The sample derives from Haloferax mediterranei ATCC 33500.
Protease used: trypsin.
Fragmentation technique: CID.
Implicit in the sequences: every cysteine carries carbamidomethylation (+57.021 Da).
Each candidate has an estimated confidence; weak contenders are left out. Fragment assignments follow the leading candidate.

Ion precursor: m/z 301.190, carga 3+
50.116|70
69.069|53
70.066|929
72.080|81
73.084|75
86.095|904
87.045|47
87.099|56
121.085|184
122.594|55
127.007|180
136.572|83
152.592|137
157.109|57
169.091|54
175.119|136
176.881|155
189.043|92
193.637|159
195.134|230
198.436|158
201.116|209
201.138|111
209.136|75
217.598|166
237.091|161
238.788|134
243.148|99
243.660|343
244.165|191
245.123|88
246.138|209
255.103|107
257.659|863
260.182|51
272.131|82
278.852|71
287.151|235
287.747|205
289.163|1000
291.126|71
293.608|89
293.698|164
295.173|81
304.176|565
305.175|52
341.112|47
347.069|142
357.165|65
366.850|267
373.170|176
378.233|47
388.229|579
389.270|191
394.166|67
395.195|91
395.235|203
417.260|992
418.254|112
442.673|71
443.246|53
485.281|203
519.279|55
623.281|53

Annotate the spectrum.
175.119 y1; 289.163 y2; 388.229 y3; 485.281 y4; 243.148 y4++; 304.176 b2; 152.592 b2++; 417.260 b3; 209.136 b3++; 257.659 b4++; 157.109 y1-H2O; 272.131 y2-NH3; 136.572 y2-NH3++; 287.151 b2-NH3; 389.270 a3; 70.066 P immonium; 72.080 V immonium; 86.095 L/I immonium; 87.099 L/I immonium isotope

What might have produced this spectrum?
1) FRIPVNR	fairly high, 90%

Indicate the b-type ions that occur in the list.
b2, b3 and b4.

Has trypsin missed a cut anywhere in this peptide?
1 missed, following R2.